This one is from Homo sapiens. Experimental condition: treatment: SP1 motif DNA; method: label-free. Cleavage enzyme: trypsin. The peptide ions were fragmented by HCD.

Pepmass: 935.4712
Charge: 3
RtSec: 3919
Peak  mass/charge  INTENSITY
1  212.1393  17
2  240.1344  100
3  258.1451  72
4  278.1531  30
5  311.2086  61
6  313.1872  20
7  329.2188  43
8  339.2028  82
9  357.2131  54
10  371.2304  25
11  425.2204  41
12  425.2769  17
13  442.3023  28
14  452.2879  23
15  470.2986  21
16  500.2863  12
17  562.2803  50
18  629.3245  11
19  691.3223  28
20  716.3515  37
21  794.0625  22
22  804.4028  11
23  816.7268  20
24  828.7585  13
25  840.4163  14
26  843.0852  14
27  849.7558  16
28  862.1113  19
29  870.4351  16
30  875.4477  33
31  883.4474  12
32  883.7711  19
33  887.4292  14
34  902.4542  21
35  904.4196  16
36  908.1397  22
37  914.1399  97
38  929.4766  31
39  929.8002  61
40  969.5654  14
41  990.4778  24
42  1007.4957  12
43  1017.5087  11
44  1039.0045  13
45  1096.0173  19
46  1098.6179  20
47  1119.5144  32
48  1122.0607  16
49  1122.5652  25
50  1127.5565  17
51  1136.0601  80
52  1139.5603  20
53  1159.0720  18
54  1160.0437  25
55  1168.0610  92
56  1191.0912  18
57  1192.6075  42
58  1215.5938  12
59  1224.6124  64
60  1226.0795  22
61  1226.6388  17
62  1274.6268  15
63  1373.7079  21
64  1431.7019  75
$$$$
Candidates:
#1 VGTVIGSNKLEQM[+15.9949]PSKEDAIEHFMK - 99%
Chemical formula: C121H198N32O40S2
Matched intensity: 76%
Bond coverage: 17 of 24
Taxon: Homo sapiens
Precursor neutral mass: 2803.392 Da
Stretches of unproven order: V1-T3, K9-L10, Q12-M13, P14-K16, M24-K25
Marked peaks: 240.1344: b_3-H2O; 258.1451: b_3; 278.1531: y_2; 313.1872: internal PSK; 329.2188: a_4; 339.2028: b_4-H2O; 357.2131: b_4; 371.2304: internal KLE; 425.2204: y_3; 442.3023: a_5; 452.2879: b_5-H2O; 470.2986: b_5; 562.2803: y_4; 691.3223: y_5; 716.3515: y_12^2+; 804.4028: y_6; 849.7558: y_22^3+; 875.4477: y_7; 914.1399: prec-CH4SO^3+; 929.4766: prec-H2O^3+; 929.8002: prec-NH3^3+; 969.5654: b_10; 990.4778: y_8; 1039.0045: y_17^2+; 1096.0173: y_18^2+; 1098.6179: b_11; 1119.5144: y_9; 1122.0607: b_21^2+; 1122.5652: b_21^2+ isotope; 1136.0601: y_20-CH4SO^2+; 1139.5603: y_19^2+; 1159.0720: y_20-H2O^2+; 1168.0610: y_20^2+; 1192.6075: y_21-CH4SO^2+; 1215.5938: y_21-H2O^2+; 1224.6124: y_21^2+; 1373.7079: b_13; 1431.7019: y_12